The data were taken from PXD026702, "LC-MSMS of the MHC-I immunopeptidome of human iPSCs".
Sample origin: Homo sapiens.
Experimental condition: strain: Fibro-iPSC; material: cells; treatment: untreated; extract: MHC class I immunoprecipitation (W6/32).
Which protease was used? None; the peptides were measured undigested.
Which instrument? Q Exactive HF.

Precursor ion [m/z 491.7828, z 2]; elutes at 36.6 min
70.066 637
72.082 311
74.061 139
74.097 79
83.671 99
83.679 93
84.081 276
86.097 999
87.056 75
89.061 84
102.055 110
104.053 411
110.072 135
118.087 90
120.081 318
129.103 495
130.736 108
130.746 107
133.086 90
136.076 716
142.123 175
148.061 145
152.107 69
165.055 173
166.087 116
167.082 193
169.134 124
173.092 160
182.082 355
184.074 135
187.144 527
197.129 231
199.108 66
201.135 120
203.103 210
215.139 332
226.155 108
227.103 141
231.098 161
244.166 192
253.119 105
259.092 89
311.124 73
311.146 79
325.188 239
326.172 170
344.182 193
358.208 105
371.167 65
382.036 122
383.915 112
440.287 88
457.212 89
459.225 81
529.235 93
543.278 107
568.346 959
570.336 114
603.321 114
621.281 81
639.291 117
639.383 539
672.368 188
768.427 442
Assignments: 118.087: y1 +V; 440.287: y4 +PPK; 568.346: y5 +Q; 639.383: y6 +A; 768.427: y7 +E; 215.139: b2 +TI; 344.182: b3 +E; 543.278: b5 +AQ; 197.129: b2-H2O; 326.172: b3-H2O; 74.061: a1; 187.144: a2; 226.155: int PK; 70.066: Imm-P; 72.082: Imm-V; 84.081: Imm-K-NH3; 86.097: Imm-L/I; 102.055: Imm-E
What it could be:
* TIEAQPPKV - 95%
Modifications: none | Monoisotopic mass: 981.5495 Da | Precursor mass error: +1.6 ppm | Share of listed intensity explained: 46% | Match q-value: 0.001 | Neutral mass: 981.551 Da | Order taken from the database: T1-I2, P6-K8